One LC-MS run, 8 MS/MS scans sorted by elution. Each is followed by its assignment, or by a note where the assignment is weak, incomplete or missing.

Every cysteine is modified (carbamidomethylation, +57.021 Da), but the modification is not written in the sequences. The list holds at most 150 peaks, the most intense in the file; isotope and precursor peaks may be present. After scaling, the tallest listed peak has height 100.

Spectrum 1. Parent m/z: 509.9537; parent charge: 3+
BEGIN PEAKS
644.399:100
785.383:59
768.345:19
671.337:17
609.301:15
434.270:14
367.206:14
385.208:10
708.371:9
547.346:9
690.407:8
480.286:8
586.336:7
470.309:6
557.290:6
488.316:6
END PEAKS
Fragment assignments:
m/z 547.346: y5
m/z 644.399: y6 +P
m/z 557.290: b5
m/z 671.337: b6 +N
m/z 785.383: b7 +N
m/z 385.208: internal-PLSS
Putative IDs:
1. KLAEDNNVPLSSIK [90%]
Bonds covered: 5 of 13

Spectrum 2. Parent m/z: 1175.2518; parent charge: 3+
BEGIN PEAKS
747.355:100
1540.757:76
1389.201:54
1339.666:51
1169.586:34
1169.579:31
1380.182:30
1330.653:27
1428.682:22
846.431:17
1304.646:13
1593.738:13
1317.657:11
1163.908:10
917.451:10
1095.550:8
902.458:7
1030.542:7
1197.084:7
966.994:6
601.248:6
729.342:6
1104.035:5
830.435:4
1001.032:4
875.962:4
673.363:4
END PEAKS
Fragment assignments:
m/z 747.355: y7
m/z 846.431: y8 +V
m/z 917.451: y9 +A
m/z 1030.542: y10 +L
m/z 1317.657: y13 +GET
m/z 1540.757: y31++
m/z 830.435: b14++
m/z 902.458: b16++ +GS
m/z 1104.035: b21++
m/z 1197.084: b23++ +GE
m/z 1339.666: b26++ +TLA
m/z 1389.201: b27++ +V
m/z 729.342: y7-H2O
m/z 1095.550: b21-NH3++
m/z 1330.653: b26-H2O++
m/z 1380.182: b27-H2O++
m/z 1169.579: prec-NH3+++
m/z 601.248: internal-PTEASD
Putative IDs:
1. EWKPKPVVNHNTTQGSGASSTGETLAVPTEASDK [90%]
Bonds covered: 9 of 33

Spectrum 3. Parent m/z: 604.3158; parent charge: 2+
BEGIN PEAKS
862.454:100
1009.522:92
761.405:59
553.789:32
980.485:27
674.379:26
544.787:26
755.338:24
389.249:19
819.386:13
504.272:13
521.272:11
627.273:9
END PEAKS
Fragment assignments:
m/z 504.272: y4
m/z 674.379: y6 +GL
m/z 761.405: y7 +S
m/z 862.454: y8 +T
m/z 1009.522: y9 +F
m/z 553.789: y10++ +P
m/z 819.386: b8
m/z 544.787: y10-H2O++
Putative IDs:
1. TPFTSGLDLEK [99%]
Bonds covered: 7 of 10

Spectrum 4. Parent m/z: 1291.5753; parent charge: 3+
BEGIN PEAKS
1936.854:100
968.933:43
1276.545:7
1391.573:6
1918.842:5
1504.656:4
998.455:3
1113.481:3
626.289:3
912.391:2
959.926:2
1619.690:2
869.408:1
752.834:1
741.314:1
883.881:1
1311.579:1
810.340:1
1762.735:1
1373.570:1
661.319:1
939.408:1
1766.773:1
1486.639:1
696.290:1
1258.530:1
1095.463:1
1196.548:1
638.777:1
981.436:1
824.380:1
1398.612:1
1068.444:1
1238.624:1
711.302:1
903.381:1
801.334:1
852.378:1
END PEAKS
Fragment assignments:
m/z 1936.854: b16
m/z 968.933: b16++
m/z 998.455: y8-H2O
m/z 1918.842: b16-H2O
m/z 959.926: b16-H2O++
Putative IDs:
1. EAMELFCLQVFGNHYPTEEFVDLSNDFVCYAK [40%]
2. YCSANSALGTPSMCSSTGPFQDSEFENFSLGPSLVK [5%]
3. something unlisted [55%]

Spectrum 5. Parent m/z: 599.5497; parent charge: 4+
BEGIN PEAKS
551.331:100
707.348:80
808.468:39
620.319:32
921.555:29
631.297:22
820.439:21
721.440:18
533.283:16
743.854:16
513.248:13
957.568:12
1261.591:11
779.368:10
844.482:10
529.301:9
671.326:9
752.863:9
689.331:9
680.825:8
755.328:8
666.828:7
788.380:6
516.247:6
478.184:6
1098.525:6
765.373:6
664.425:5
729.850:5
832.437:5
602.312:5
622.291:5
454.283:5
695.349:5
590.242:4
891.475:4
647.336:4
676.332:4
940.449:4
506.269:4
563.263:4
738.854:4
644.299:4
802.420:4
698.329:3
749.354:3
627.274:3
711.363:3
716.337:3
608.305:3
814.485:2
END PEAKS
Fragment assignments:
m/z 533.283: y4
m/z 620.319: y5 +S
m/z 707.348: y6 +S
m/z 820.439: y7 +L
m/z 891.475: y8 +A
m/z 513.248: b4
m/z 940.449: b8
m/z 1098.525: b10 +TG
m/z 1261.591: b11 +Y
m/z 631.297: b11++
m/z 680.825: b12++ +V
m/z 752.863: b14++ +GS
m/z 788.380: b15++ +A
m/z 602.312: y5-H2O
m/z 802.420: y7-H2O
m/z 622.291: b11-H2O++
m/z 743.854: b14-H2O++
m/z 779.368: b15-H2O++
Putative IDs:
1. FLHDPSKDTGYVGSALSSNMIR [90%]
Bonds covered: 10 of 21

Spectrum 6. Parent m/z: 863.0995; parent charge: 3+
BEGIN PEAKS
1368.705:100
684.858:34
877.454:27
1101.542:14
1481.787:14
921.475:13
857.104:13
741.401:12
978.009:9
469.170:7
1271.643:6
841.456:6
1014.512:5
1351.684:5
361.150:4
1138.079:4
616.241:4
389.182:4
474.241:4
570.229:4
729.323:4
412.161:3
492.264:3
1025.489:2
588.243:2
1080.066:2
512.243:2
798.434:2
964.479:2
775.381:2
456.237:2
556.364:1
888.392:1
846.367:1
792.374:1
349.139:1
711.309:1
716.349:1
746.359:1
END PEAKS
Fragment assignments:
m/z 877.454: y7
m/z 1014.512: y8 +H
m/z 1101.542: y9 +S
m/z 1271.643: y11 +GI
m/z 1368.705: y12 +P
m/z 684.858: y12++
m/z 1481.787: y13 +L
m/z 741.401: y13++
m/z 841.456: y15++ +SI
m/z 921.475: y16++ +C
m/z 978.009: y17++ +I
m/z 1080.066: y19++ +GF
m/z 746.359: b7
m/z 1351.684: y12-NH3
m/z 469.170: b5-NH3
m/z 616.241: b6-NH3
m/z 729.323: b7-NH3
m/z 857.104: prec-H2O+++
m/z 474.241: internal-ICSI
Putative IDs:
1. QNADGFICSILPGISHPQVQYSR [90%]
Bonds covered: 10 of 22; Taxon: Arabidopsis thaliana

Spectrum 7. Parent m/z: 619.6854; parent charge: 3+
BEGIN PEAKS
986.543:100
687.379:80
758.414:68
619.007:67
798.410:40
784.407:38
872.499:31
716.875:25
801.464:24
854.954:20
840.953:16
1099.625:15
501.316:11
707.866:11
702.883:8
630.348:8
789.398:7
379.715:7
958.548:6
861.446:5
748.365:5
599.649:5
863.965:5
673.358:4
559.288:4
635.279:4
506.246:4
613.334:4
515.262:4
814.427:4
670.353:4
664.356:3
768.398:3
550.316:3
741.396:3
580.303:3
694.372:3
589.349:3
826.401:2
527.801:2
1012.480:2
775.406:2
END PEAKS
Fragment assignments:
m/z 501.316: y4
m/z 687.379: y6 +GE
m/z 758.414: y7 +A
m/z 379.715: y7++
m/z 801.464: b8
m/z 872.499: b9 +A
m/z 986.543: b10 +N
m/z 1099.625: b11 +I
m/z 550.316: b11++
m/z 613.334: y5-NH3
m/z 670.353: y6-NH3
m/z 741.396: y7-NH3
m/z 958.548: a10
Putative IDs:
1. (pyro)-QLAALHALANIAGETRPK [90%]
Bonds covered: 6 of 17

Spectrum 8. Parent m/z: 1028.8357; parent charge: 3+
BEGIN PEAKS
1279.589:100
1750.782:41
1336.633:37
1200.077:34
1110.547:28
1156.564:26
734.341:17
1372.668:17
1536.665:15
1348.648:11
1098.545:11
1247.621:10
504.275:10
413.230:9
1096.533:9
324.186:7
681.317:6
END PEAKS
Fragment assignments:
m/z 504.275: y4
m/z 1110.547: y10
m/z 1247.621: y11 +H
m/z 1348.648: y12 +T
m/z 1750.782: y16
m/z 1156.564: y21++
m/z 1200.077: y22++ +S
m/z 1336.633: y24++ +LC
m/z 324.186: b3-H2O
Putative IDs:
1. EVLALCSYTALLDESATHGLFSSDSIER [90%]
Bonds covered: 8 of 27

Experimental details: The biological source of the sample is Arabidopsis thaliana. Conditions of this sample: material: rosette leaf, StrepTactin affinity eluate. Peptides were generated by digestion with trypsin. Acquired on Q Exactive.